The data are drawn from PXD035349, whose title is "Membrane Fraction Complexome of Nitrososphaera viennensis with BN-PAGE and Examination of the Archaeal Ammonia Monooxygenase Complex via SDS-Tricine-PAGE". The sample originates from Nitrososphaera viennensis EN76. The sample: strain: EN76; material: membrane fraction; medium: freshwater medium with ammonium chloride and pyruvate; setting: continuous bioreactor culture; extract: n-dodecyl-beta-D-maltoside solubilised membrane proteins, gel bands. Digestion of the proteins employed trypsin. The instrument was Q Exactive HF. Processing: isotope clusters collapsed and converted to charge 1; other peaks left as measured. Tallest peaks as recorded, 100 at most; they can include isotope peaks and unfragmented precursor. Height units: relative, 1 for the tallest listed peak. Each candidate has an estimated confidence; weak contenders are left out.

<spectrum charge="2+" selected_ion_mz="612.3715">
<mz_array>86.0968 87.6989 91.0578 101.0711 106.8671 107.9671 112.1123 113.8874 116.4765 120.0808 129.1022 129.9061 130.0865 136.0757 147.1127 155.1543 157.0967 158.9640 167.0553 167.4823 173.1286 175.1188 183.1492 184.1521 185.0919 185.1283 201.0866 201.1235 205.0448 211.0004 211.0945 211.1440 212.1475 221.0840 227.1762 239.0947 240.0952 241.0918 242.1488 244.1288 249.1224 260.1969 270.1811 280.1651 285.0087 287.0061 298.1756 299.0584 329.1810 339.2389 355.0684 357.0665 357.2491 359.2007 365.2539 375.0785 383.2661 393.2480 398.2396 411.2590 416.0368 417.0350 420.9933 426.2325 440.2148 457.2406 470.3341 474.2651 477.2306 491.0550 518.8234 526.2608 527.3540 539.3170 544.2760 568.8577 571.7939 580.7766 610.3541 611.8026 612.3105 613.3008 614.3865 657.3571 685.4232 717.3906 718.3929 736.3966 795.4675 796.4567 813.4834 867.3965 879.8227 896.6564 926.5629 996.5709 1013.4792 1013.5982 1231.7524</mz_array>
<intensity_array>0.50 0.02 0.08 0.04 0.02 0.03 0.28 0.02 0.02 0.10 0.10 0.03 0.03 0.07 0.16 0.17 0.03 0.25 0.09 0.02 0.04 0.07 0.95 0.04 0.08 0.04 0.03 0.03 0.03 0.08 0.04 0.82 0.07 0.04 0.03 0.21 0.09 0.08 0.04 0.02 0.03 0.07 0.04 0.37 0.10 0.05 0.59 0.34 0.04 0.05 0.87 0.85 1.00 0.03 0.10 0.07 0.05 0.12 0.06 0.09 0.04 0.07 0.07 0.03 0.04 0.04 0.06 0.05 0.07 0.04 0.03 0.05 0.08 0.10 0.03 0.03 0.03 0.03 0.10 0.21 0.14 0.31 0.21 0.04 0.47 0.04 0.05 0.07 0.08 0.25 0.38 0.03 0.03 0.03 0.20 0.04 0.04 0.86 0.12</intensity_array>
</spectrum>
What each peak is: {"86.0968": "Imm-L/I", "101.0711": "Imm-Q", "112.1123": "a1", "129.1022": "y1-18", "130.0865": "y1-17", "147.1127": "y1", "173.1286": "int(SI-28)", "183.1492": "a2", "184.1521": "a2 isotope", "201.1235": "int(SI)", "211.1440": "b2", "212.1475": "b2 isotope", "242.1488": "int(IQ)", "260.1969": "y2", "270.1811": "a3", "280.1651": "b3-18", "298.1756": "b3", "329.1810": "int(SIQ)", "339.2389": "y3-18", "357.2491": "y3", "383.2661": "a4", "393.2480": "b4-18", "398.2396": "y8-18^2", "411.2590": "b4", "470.3341": "y4", "527.3540": "y5", "539.3170": "b5", "610.3541": "b6", "614.3865": "y6", "685.4232": "y7", "736.3966": "b8-18", "795.4675": "y8-18", "796.4567": "y8-17", "813.4834": "y8", "926.5629": "y9", "996.5709": "y10-17", "1013.5982": "y10"}
Top hit: [+26.0157]-IASIQASGLPLK
Reliability: highly likely
Mass error: -0.1 ppm; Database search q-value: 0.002; Protein's organism: Nitrososphaera viennensis; Observed mass: 1222.728 Da; Order not shown by the fragments: I1-A2